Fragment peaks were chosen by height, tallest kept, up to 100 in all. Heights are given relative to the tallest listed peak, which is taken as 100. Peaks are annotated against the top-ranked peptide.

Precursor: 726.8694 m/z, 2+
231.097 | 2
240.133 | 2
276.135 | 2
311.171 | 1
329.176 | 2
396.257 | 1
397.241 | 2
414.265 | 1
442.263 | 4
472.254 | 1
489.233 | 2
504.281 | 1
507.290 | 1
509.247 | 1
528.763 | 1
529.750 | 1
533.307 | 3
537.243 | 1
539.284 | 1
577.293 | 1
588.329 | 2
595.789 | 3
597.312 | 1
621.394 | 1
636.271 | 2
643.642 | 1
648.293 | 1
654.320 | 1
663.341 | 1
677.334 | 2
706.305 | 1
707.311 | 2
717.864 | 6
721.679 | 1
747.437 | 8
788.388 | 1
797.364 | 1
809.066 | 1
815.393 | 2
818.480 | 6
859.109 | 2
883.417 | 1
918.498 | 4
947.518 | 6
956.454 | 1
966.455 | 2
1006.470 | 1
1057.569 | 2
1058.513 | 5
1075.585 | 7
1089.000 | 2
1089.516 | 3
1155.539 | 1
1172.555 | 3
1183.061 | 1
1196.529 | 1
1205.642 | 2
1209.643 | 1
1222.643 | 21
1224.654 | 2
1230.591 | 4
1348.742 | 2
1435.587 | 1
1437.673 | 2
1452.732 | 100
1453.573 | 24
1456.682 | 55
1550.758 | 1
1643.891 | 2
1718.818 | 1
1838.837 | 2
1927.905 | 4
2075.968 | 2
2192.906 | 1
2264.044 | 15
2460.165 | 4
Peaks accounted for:
m/z 231.10: b2
m/z 533.31: y4
m/z 706.31: b6
m/z 717.86: precursor-H2O++
m/z 747.44: y5
m/z 818.48: y6
m/z 947.52: y7
m/z 1057.57: y8-H2O
m/z 1075.59: y8
m/z 1222.64: y9
m/z 1452.73: precursor
Best hit: TEFQEAK(+86.04)SWIK
Chance of being right: 0.80
Other possibilities: TEFQEAKSWIK(+86.04) (0.10)
Neutral mass: 1451.724 Da

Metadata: The origin of the sample is Mus musculus. The peptides come from proteins digested with trypsin. Mass spectrometer used: timsTOF Pro. Peaks come from MaxQuant's processed lists, in which most multiply charged fragments are given as 1+.